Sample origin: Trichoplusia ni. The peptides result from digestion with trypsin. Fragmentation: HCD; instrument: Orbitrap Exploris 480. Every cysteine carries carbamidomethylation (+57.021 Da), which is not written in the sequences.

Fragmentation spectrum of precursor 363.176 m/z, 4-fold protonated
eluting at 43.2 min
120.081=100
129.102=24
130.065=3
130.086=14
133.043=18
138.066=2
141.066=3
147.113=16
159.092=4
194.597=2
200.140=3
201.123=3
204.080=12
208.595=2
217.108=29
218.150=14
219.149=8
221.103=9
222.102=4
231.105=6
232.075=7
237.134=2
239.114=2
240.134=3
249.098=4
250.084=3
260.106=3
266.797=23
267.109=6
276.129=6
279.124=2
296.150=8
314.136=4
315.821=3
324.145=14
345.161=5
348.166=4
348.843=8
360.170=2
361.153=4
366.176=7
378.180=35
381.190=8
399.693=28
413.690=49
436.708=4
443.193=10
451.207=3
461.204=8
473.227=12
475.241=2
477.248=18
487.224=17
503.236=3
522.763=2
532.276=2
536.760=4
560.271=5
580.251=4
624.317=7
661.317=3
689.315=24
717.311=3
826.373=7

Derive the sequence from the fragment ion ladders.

For precursor m/z 363.176 and charge 4+: neutral mass 1448.675 Da.

y series, read from the C-terminus, starting from water plus a proton (19.018):
y1 147.113: +128.095 = K
y2 218.150: +71.037 = A
y3 378.180: +160.030 = C(+57.02)
y4 477.248: +99.068 = V
y5 624.317: +147.069 = F
The whole peptide (MH+) lies 825.37 above the last y ion, matching an unresolved gap

Start at 1.007 (a proton) and follow the b series from the N-terminus:
b2 324.145: +323.138 = a gap (could be H + W, in either order)
b3 461.204: +137.059 = H
b4 560.271: +99.067 = V
b5 689.315: +129.044 = E
b6 826.373: +137.058 = H

The steps fix [323.138]HVEHFVCAK, where a mass stands for residues that they leave open.

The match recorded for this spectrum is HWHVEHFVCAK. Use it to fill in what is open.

The gap of 323.138 is HW, calculated 323.138.
Its calculated mass is 1448.677 Da, and the precursor gives 1448.675.

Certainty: 99%
Fragment matches: 147.113 [y1] | 218.150 [y2] | 378.180 [y3] | 477.248 [y4] | 624.317 [y5] | 381.190 [y6++] | 324.145 [b2] | 461.204 [b3] | 231.105 [b3++] | 560.271 [b4] | 689.315 [b5] | 345.161 [b5++] | 826.373 [b6] | 413.690 [b6++] | 276.129 [b6+++] | 487.224 [b7++] | 536.760 [b8++] | 129.102 [y1-H2O] | 130.086 [y1-NH3] | 200.140 [y2-H2O] | 201.123 [y2-NH3] | 360.170 [y3-H2O] | 361.153 [y3-NH3] | 436.708 [y7-H2O++] | 443.193 [b3-H2O] | 222.102 [b3-H2O++] | 296.150 [a2] | 532.276 [a4] | 661.317 [a5] | 204.080 [int CA-CO] | 232.075 [int CA] | 237.134 [int HV] | 239.114 [int EH-CO] | 249.098 [int EH-H2O] | 260.106 [int VC] | 267.109 [int EH] | 348.166 [int HVE-H2O] | 366.176 [int HVE] | 503.236 [int HVEH] | 120.081 [imm F] | 133.043 [imm C(cam)] | 159.092 [imm W]